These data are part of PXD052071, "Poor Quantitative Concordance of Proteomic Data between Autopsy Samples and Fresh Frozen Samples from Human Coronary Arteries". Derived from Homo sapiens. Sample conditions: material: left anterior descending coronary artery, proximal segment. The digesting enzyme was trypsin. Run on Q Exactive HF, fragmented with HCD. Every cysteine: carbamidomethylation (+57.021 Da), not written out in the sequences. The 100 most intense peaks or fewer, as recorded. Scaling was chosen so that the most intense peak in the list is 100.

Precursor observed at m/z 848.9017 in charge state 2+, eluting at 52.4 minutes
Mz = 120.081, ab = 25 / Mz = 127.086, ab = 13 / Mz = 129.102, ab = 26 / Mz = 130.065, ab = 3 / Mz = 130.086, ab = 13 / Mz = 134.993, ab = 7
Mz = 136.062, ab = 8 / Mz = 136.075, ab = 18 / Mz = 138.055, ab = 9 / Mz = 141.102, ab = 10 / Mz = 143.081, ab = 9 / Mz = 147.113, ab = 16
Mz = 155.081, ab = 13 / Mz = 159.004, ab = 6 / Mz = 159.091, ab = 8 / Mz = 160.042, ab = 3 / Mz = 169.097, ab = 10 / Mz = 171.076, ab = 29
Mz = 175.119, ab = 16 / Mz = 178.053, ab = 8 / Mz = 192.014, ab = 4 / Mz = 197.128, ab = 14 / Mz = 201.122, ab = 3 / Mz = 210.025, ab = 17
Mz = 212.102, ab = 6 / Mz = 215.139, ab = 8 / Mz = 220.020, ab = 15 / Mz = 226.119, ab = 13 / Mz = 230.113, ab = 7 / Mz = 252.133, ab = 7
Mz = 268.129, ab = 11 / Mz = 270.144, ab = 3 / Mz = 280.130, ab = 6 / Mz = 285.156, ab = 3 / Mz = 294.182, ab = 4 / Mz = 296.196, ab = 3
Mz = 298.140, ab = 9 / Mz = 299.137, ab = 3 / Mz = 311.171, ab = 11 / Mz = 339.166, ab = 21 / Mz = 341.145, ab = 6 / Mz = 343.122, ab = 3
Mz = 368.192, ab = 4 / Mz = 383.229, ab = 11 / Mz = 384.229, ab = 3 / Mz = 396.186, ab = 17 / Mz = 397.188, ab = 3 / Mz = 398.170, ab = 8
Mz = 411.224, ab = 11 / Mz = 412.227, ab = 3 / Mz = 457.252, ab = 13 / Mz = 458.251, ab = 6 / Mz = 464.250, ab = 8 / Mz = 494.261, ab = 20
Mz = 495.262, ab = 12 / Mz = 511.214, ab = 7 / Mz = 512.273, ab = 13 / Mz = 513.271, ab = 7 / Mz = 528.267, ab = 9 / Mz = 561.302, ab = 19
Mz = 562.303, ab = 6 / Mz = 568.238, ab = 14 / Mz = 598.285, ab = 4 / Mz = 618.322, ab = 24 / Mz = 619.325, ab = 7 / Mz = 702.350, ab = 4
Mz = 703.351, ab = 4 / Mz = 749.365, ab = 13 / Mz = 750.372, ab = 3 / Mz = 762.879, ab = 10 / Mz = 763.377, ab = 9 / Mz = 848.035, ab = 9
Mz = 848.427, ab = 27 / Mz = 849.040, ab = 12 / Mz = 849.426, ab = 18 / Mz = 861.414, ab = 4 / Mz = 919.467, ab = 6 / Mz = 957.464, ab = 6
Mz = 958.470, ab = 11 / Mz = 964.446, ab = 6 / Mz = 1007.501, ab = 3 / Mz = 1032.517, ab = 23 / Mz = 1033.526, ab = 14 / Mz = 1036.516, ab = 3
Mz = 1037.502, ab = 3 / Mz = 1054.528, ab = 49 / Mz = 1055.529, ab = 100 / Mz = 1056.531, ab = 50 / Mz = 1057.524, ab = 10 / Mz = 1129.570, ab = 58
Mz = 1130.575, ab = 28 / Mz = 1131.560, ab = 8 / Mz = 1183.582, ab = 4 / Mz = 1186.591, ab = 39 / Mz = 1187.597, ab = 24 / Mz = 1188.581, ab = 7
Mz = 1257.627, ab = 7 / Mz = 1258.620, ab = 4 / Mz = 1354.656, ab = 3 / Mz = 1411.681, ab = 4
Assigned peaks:
175.119,y1
226.119,b3
398.170,b5
964.446,b10
Top candidate: AGPGDRDPPTRGEESR
Assignment confidence: very likely, 90%
Also possible: none close
Mods: none | Error: -2.1 ppm | Bond coverage: 4 of 15 | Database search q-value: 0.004 | Protein: RNA-binding protein FXR2 (FXR2, P51116) | Taxon: Homo sapiens | Neutral mass: 1695.789 Da | Order not shown by the fragments: A1-P3, G4-D5, R6-T10, R11-S15